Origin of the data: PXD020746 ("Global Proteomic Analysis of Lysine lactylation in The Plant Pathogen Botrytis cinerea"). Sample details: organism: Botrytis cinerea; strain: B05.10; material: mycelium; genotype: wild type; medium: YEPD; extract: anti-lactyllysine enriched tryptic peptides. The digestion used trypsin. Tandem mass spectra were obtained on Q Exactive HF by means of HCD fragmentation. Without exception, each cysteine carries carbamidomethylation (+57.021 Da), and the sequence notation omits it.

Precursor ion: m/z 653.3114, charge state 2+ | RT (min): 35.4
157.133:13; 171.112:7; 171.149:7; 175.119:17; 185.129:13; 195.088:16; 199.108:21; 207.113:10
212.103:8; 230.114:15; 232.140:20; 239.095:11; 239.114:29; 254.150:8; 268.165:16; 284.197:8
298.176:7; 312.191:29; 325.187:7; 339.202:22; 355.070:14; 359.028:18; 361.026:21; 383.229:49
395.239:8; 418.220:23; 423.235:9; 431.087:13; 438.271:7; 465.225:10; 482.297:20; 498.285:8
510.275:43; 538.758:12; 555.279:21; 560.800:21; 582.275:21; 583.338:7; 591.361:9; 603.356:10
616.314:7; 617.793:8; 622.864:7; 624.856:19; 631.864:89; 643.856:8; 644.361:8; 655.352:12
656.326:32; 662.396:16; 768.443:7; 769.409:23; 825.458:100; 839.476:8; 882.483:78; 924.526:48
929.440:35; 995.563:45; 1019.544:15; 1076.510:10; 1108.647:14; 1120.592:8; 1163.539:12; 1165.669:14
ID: AASFCLTHWGR (secure)
Mods: only the fixed ones; Share of listed intensity explained: 21%; Cleavages seen: 10 of 10; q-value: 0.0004
Matched peaks: {"y1": 175.12, "b3-18": 212.10, "b3": 230.11, "y2": 232.14, "y3": 418.22, "y7(2+)": 465.23, "y8(2+)": 538.76, "y4": 555.28, "y9(2+)": 582.28, "y10(2+)": 617.79, "y5": 656.33, "y6": 769.41, "y7": 929.44, "y8": 1076.51, "y9": 1163.54}